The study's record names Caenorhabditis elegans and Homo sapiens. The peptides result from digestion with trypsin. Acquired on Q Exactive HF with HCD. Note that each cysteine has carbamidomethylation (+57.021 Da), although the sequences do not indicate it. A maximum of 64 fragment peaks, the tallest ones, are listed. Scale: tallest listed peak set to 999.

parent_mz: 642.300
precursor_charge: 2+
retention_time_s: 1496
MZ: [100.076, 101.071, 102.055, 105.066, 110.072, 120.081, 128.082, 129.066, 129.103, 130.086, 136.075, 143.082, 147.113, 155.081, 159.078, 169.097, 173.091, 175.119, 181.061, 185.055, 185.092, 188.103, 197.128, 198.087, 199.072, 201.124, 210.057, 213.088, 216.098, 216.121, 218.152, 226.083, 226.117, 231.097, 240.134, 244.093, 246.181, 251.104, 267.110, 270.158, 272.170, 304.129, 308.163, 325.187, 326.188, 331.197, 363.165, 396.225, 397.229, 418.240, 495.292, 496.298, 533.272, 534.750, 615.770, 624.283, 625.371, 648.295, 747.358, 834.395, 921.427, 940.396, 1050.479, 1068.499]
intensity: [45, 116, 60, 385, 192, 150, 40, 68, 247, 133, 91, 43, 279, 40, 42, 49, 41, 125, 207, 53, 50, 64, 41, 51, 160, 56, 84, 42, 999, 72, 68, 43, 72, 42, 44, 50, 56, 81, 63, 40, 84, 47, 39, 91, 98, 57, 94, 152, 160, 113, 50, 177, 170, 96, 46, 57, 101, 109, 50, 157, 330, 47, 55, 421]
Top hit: SQFSSVDDRDK [near certain]
PTMs: none
Share of listed intensity explained: 51%
Cleavages seen: 8 of 10
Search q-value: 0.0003
From protein: Structural maintenance of chromosomes protein 3 (smc-3, B2FDA8)
Species: Caenorhabditis elegans
Observed mass: 1282.585 Da
Order taken from the database: S1-Q2, R9-D10
Peaks accounted for: y1 +K (147.113) | y3 +RD (418.240) | y4 +D (533.272) | y5 +D (648.295) | y6 +V (747.358) | y7 +S (834.395) | y8 +S (921.427) | y9 +F (1068.499) | y9++ (534.750) | b2 +SQ (216.098) | b3 +F (363.165) | y1-H2O (129.103) | y1-NH3 (130.086) | y9-H2O (1050.479) | b2-H2O (198.087) | b2-NH3 (199.072) | a2 (188.103) | immonium Q (101.071) | immonium F (120.081)